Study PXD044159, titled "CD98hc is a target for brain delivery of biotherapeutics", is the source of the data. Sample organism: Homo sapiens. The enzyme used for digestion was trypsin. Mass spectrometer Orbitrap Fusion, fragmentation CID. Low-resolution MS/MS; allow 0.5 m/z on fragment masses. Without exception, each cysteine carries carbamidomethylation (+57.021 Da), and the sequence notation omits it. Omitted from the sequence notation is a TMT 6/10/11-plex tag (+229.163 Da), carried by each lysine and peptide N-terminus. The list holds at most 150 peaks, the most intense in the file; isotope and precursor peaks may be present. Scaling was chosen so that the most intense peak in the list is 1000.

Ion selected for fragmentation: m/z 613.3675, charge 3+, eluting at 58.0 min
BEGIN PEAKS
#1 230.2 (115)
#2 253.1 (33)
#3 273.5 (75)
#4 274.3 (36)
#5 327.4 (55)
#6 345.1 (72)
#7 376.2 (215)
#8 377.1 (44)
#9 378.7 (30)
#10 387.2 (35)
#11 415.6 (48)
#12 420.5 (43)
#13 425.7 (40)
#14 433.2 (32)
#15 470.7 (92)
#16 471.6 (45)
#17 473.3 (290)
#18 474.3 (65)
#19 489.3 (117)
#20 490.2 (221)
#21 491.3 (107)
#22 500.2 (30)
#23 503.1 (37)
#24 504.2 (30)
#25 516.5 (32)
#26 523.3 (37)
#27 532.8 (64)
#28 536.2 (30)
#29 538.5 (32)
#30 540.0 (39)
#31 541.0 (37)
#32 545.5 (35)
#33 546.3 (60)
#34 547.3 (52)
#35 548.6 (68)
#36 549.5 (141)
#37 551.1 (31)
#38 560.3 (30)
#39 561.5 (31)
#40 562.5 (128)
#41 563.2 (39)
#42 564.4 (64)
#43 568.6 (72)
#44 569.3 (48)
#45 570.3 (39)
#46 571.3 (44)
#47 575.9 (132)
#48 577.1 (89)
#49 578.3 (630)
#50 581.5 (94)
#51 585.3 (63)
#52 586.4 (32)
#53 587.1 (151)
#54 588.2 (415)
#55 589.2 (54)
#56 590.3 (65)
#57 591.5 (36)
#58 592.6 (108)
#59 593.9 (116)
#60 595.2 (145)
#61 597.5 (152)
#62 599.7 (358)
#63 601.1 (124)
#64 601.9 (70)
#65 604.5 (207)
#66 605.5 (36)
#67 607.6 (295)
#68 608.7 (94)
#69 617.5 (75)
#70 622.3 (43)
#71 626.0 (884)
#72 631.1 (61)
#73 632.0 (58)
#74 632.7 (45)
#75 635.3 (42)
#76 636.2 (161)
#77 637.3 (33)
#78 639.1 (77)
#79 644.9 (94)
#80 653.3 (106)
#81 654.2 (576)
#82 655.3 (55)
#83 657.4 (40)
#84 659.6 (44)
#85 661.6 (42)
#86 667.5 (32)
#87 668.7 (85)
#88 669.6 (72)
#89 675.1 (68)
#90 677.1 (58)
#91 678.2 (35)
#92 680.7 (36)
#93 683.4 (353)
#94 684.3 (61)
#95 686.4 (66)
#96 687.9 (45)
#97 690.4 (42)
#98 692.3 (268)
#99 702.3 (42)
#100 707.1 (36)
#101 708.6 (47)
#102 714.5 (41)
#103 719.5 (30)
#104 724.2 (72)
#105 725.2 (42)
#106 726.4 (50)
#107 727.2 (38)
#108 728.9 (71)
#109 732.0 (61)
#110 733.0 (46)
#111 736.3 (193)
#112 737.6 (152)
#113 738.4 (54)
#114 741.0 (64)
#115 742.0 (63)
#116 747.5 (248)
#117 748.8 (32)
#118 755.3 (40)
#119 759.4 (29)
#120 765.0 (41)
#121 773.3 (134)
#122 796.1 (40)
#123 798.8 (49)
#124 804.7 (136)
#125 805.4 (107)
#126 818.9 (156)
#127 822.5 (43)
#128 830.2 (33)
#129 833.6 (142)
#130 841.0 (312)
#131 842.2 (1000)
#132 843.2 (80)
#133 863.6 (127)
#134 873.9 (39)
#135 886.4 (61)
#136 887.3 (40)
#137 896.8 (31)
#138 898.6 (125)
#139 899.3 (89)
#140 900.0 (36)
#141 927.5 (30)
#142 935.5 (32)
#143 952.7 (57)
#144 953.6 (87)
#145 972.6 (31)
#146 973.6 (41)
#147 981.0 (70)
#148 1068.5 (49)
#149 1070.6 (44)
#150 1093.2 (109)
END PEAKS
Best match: DQDNAIIRPLPK
Match confidence: 0.99
Formula: C76[13C]8H142N20[15N]2O23 | Calculated monoisotopic mass: 1837.0827 Da | Precursor mass error: -1.1 ppm | Bonds covered: 8 of 11 | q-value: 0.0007 | Protein's organism: Homo sapiens | Order not fixed by the main ion series: Q2-D3, I7-R8, P9-L10
Peak annotations:
626.0: y9++
578.3: b8++
588.2: b3
607.6: p-H2O+++
473.3: y2
747.5: y11++
376.2: y1
773.3: b5
345.1: b1
474.3: y2 13C
886.4: b6
589.2: b3 13C
377.1: y1 13C
702.3: b4
887.3: b6 13C